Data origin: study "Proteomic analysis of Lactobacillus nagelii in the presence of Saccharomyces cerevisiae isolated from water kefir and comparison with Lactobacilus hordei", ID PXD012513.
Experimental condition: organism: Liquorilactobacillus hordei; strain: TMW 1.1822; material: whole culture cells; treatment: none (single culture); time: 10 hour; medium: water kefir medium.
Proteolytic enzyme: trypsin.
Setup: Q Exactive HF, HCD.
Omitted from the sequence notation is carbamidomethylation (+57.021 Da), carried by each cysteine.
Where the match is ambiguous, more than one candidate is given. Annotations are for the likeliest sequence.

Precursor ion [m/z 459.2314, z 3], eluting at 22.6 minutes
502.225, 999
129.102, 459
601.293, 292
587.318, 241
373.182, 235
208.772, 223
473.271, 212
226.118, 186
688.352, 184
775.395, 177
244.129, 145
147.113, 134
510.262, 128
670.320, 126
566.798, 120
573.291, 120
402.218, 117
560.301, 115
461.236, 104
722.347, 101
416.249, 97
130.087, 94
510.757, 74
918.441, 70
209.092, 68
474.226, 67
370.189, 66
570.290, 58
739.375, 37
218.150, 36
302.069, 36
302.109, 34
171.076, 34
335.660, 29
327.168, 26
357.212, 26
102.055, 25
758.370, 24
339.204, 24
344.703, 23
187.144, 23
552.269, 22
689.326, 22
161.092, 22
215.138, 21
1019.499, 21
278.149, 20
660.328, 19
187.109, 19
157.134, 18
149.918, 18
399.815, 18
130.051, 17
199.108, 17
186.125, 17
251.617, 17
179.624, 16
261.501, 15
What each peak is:
- y1 +K, 147.113
- y2 +A, 218.150
- y4 +PT, 416.249
- y5 +G, 473.271
- y6 +N, 587.318
- y7 +T, 688.352
- y8 +S, 775.395
- b3 +RTD, 373.182
- b4 +E, 502.225
- b4++, 251.617
- b5 +V, 601.293
- y1-H2O, 129.102
- y1-NH3, 130.087
- y6-NH3, 570.290
- y8-NH3, 758.370
- b6-H2O, 670.320
- b6-H2O++, 335.660
- int. VS, 187.109
- int. PT, 199.108
- int. GPTA, 327.168
- imm(E), 102.055
Candidates:
1. RTDEVSTNGPTAK, very strong
Calculated mass: 1374.6739 Da
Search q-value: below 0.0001
Protein match: DNA-binding response regulator (BSQ49_03050, A0A3S6QN20)
Measured neutral mass: 1374.672 Da
Order taken from the database: R1-D3, P10-T11